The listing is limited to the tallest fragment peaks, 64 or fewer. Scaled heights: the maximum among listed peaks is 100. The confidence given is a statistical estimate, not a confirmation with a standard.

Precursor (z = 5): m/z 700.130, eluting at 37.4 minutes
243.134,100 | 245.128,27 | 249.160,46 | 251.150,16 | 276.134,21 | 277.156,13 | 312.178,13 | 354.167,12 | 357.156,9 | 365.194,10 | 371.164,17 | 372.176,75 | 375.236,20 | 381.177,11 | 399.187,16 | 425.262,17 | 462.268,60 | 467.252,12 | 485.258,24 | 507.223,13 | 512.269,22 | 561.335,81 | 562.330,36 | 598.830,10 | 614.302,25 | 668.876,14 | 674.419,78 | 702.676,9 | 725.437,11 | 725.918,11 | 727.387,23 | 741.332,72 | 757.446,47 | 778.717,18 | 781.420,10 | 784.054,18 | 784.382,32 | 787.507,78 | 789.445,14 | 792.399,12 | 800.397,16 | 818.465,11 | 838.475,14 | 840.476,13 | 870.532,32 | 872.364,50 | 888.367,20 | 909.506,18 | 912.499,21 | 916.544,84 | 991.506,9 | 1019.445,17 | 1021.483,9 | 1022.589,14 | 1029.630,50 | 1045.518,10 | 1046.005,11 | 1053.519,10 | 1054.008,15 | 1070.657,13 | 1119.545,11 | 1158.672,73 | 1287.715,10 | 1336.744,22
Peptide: HLNFNDMFQPFFDMIHQAQQAM[+15.9949]NLHLHR
Confidence: 0.45
Other possibilities: HLNFNDMFQPFFDM[+15.9949]IHQAQQAMNLHLHR [0.40]
Same sequence; the site is what is uncertain.
Labelled peaks under the best match:
  741.332 b6
  872.364 b7
  562.330 y4
  784.382 y19^3+i
  512.269 b4
  784.054 y19^3
  1019.445 b8
  371.164 b6^2
  425.262 y3
  800.397 y13^2
  251.150 b2
  789.445 y6
  312.178 y2
  365.194 b3
  1053.519 y17^2
  702.676 y17^3
Probably mixed in: LEELELLVSSLR (2+, m/z 700.90): b2 243.134, b3 372.176, y3 375.236, y4 462.268, b4 485.258, y5 561.335, b5 614.302, y6 674.419, b6 727.387, y7 787.507, b7 840.476, y8 916.544, y9 1029.630, y10 1158.672, y11 1287.715

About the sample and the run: Proteolysis: trypsin. These are HCD spectra acquired on Orbitrap Exploris 240.